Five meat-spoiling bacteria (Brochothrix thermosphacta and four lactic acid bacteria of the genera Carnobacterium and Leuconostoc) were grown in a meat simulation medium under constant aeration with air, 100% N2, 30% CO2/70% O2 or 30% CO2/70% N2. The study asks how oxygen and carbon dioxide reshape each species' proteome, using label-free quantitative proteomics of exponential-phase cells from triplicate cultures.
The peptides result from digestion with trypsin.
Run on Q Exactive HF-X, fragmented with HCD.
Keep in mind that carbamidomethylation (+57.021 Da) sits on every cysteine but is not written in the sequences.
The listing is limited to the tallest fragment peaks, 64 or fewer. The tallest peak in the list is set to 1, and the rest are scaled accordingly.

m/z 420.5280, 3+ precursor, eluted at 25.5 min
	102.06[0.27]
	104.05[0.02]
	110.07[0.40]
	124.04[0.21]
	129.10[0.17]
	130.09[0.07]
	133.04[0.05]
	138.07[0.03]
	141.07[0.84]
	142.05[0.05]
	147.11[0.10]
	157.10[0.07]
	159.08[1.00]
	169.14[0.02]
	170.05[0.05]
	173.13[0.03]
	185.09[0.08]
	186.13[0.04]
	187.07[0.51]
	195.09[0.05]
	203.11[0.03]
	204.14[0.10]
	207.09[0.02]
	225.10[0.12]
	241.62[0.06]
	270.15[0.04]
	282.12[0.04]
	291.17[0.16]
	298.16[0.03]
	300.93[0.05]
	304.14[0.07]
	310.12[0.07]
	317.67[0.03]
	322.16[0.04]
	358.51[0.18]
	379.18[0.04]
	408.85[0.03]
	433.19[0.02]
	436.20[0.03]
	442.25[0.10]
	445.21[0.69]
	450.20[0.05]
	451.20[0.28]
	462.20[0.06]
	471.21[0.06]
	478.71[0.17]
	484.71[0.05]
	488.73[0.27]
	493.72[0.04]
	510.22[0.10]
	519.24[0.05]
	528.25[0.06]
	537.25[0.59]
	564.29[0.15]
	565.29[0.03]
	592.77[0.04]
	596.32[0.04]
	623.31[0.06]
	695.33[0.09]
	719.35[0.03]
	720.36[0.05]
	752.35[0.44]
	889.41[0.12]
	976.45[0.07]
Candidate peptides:
1. GEPSHGMICSGK (99%)
Molecular formula: C50H82N16O18S2
Mass error: +14.8 ppm
Matched intensity: 74%
Backbone bonds with an ion: 10 of 11
Protein: DUF4479 and tRNA-binding domain-containing protein (RAK27_15670, A0AAW9JXQ9)
Residues whose order the peaks leave open: G1-E2
Peaks accounted for: [(102.06, "imm(E)"), (104.05, "imm(M)"), (110.07, "imm(H)"), (129.10, "y1-H2O"), (130.09, "y1-NH3"), (133.04, "imm(C(cam))"), (147.11, "y1"), (157.10, "internal-PS-CO"), (159.08, "a2"), (185.09, "internal-PS"), (186.13, "y2-H2O"), (187.07, "b2"), (195.09, "internal-HG"), (204.14, "y2"), (207.09, "internal-SH-H2O"), (225.10, "internal-SH"), (282.12, "internal-SHG"), (291.17, "y3"), (304.14, "internal-PSH-H2O"), (322.16, "internal-PSH"), (358.51, "y10^3+"), (379.18, "internal-PSHG"), (433.19, "y4-H2O"), (436.20, "y8-H2O^2+"), (445.21, "y8^2+"), (451.20, "y4"), (488.73, "y9^2+"), (510.22, "internal-PSHGM"), (528.25, "y10-H2O^2+"), (537.25, "y10^2+"), (564.29, "y5"), (592.77, "y11-H2O^2+"), (623.31, "internal-PSHGMI"), (695.33, "y6"), (752.35, "y7"), (889.41, "y8"), (976.45, "y9")]